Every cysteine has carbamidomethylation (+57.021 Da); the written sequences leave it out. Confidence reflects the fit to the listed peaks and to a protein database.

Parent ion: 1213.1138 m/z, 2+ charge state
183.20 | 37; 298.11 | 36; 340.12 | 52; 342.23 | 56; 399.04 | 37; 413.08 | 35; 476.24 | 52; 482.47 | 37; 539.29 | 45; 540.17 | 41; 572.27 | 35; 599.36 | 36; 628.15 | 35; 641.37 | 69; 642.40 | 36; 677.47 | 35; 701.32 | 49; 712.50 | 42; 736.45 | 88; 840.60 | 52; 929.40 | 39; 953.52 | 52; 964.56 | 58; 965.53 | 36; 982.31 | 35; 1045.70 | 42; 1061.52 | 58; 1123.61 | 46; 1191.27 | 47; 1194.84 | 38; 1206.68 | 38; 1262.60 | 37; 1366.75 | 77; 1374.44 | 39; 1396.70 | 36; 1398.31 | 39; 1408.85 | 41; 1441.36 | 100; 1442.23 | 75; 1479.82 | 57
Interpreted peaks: 599.36 [y5] | 712.50 [y6] | 840.60 [y7] | 953.52 [y8] | 1123.61 [y10] | 1194.84 [y11] | 1366.75 [y13] | 1479.82 [y14] | 340.12 [b3-H2O] | 929.40 [b8-NH3]
Candidate: ELDLSNNCLGDAGILQLVESVR(+10.01)
P(correct): 0.90
Mods: a heavy SILAC label on R22 | Chemical formula: C95[13C]6H171N25[15N]4O37S | Theoretical neutral mass: 2424.2194 Da | Cleavages seen: 8 of 21 | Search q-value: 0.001 | From protein: Ribonuclease inhibitor (RNH1, P13489) | Location: 402-423 | Taxon: Homo sapiens | Precursor neutral mass: 2424.213 Da | Stretches of unproven order: E1-C8, G10-D11, G13-I14, V18-R22

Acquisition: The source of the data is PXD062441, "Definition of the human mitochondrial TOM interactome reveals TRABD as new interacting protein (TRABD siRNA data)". The sample derives from Homo sapiens. SILAC-labelled HEK293 Flp-In T-REx cells, siRNA knockdown for 72 h, equal lysate amounts mixed, urea lysis, reduction/alkylation, tryptic in-solution digestion; Vanquish Neo UHPLC coupled to Orbitrap Ascend Tribrid. Conditions of this sample: strain: HEK293 Flp-In T-REx; material: whole cell lysate; medium: SILAC DMEM high glucose with 10% dialyzed FBS; time: 72 h after siRNA transfection; silac mix: TRABD siRNA versus non-targeting siRNA. Digestion: trypsin. Instrument = Orbitrap Ascend; fragmentation = HCD. Fragment m/z values are accurate only to about 0.5.